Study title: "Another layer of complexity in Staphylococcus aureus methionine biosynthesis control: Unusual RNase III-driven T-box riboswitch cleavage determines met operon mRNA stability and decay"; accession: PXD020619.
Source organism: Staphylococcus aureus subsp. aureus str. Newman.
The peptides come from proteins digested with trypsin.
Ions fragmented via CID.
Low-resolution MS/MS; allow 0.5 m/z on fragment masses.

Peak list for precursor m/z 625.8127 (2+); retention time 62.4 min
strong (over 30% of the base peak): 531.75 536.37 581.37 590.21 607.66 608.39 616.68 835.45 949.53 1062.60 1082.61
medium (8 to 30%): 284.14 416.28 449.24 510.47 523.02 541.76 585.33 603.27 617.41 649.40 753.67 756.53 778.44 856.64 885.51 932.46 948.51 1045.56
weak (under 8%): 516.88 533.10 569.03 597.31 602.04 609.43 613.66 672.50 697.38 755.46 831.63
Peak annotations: 616.68 [precursor-18^2], 949.53 [y(8)], 835.45 [y(7)], 531.75 [y(9)^2], 1062.60 [y(9)], 536.37 [y(4)], 649.40 [y(5)], 523.02 [y(9)-18^2], 284.14 [b(3)-18], 449.24 [y(3)], 1045.56 [y(9)-17], 778.44 [y(6)], 932.46 [y(8)-17], 585.33 [b(6)-17], 416.28 [b(4)], 948.51 [b(9)-17], 697.38 [b(7)-18]
Call: STINGEISYMK[Label:13C(6)15N(2)]
Chance of being right: 0.99
Could also be: nothing close
PTMs: a heavy SILAC label on K11 | Calculated monoisotopic mass: 1249.6104 Da | Error: +0.4 ppm | Matched intensity: 55% | Backbone bonds with an ion: 7 of 10 | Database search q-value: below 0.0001 | Precursor neutral mass: 1249.611 Da